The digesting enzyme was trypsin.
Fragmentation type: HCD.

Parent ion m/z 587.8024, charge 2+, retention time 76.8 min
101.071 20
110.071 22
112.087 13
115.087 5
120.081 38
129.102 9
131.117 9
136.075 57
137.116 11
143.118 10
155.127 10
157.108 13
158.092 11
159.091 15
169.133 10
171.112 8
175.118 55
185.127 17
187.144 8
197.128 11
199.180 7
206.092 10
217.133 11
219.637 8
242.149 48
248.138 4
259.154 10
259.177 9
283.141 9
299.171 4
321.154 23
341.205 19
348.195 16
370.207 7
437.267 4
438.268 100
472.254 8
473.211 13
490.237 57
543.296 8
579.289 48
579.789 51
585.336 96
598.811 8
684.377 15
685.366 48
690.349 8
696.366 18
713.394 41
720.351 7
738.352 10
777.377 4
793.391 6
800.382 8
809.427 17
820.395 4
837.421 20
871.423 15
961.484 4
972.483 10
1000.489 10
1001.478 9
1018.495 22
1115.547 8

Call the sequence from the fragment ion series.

For the precursor at m/z 587.8024 in charge state 2+, the neutral mass is 1173.590 Da.

y fragments, read from the C-terminus, starting with one water and one proton (19.018):
y1 175.118: +156.100 = R
y ion 685.366: +510.248 = an unread stretch
y ion 800.382: +115.016 = D
y ion 871.423: +71.041 = A
y ion 1018.495: +147.072 = F
Delta (MH+ - last y): 156.10 = R

b ions: N-terminus first, starting mass one proton (1.007):
b ion 490.237: +489.230 = an unread stretch
b ion 738.352: +248.115 = a gap consistent with F + T
b ion 837.421: +99.069 = V
b ion 1000.489: +163.068 = Y
Remainder from the last b ion to MH+ minus water: 156.10 = R

These steps get as far as RFAD[248.115 Da]VYR, leaving the gaps open.

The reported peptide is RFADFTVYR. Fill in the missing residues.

Gap 248.115 -> FT (248.116)
Total: 1173.593 Da calculated, 1173.590 Da from the precursor.

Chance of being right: 0.99
Fragment matches:
immonium R-NH3 112.087
immonium F 120.081
immonium Y 136.075
y1-H2O 157.108
y1-NH3 158.092
y1 175.118
y2-NH3 321.154
b4-NH3 473.211
b4 490.237
precursor-NH3^2+ 579.289
precursor-NH3^2+ 13C 579.789
y5 685.366
b6-H2O 720.351
b6 738.352
y6 800.382
a7 809.427
b7-NH3 820.395
b7 837.421
y7 871.423
a8 972.483
b8 1000.489
y8-NH3 1001.478
y8 1018.495